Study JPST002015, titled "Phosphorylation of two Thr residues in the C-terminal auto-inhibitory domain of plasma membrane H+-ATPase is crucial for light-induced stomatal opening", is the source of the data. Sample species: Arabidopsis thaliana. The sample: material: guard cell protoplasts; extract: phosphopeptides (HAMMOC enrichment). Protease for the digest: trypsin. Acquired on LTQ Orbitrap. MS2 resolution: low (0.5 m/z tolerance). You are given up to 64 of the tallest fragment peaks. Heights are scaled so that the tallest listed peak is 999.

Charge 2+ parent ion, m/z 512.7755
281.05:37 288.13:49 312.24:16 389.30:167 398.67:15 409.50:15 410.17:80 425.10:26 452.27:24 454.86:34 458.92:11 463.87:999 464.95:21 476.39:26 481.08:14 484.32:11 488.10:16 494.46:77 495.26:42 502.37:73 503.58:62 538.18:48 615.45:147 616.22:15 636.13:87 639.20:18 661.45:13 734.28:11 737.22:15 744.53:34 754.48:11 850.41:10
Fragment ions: y(2) +LR at 288.13, y(3) +T at 389.30, y(4) +L at 502.37, y(5) +L at 615.45, y(6) +E at 744.53, b(2) +S(ph)L at 281.05, b(3) +E at 410.17, b(5) +LL at 636.13, b(7) +TL at 850.41, b(3)-H3PO4 at 312.24, precursor-H3PO4++ at 463.87
Best candidate: S(ph)LELLTLR
Assignment confidence: 99%
Alternative assignments: none
Chemical formula: C42H78N11O16P; Theoretical neutral mass: 1023.5366 Da; Intensity explained: 76%; Cleavages seen: 6 of 7; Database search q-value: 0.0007; Measured neutral mass: 1023.536 Da